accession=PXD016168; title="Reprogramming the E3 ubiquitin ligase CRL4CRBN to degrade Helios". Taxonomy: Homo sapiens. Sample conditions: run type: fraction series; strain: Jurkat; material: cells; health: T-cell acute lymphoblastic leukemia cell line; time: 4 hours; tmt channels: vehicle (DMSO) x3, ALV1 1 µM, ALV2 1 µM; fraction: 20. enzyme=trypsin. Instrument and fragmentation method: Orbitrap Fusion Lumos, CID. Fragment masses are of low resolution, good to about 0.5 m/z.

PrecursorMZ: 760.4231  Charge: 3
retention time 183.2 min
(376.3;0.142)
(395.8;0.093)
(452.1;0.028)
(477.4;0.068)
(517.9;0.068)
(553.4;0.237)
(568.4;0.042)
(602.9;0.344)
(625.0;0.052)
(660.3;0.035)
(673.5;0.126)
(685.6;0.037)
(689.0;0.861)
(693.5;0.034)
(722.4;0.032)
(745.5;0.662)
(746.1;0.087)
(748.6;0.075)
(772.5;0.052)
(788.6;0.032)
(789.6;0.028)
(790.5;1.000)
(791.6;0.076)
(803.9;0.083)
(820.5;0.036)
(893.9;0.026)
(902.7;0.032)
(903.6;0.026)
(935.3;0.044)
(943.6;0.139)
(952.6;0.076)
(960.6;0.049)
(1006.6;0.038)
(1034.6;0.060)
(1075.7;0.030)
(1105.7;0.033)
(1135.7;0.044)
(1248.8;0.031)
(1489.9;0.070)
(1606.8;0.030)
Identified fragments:
376.3 y_1
395.8 y_5^2+
477.4 y_2
517.9 b_7^2+
553.4 b_8^2+
602.9 b_9^2+
660.3 b_10^2+
689.0 b_11^2+
693.5 y_4
745.5 b_12^2+
772.5 y_5-H2O
788.6 b_5-H2O
790.5 y_5
791.6 y_5 iso1
943.6 b_16-H2O^2+ or y_7-NH3
952.6 b_16^2+
960.6 y_7
1034.6 b_7
1075.7 y_8
1105.7 b_8
1489.9 b_12
Sequences that fit:
1. [TMT6plex]-INSYVEVAVDGLPSETK[TMT6plex] (99%)
PTMs: a TMT 6/10/11-plex tag on the N-terminus and a TMT 6/10/11-plex tag on K17; Calculated monoisotopic mass: 2278.2462 Da; Precursor error: +0.5 ppm; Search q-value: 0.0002; Taxon: Homo sapiens; Precursor neutral mass: 2278.247 Da; Order not fixed by the main ion series: I1-V7, S14-E15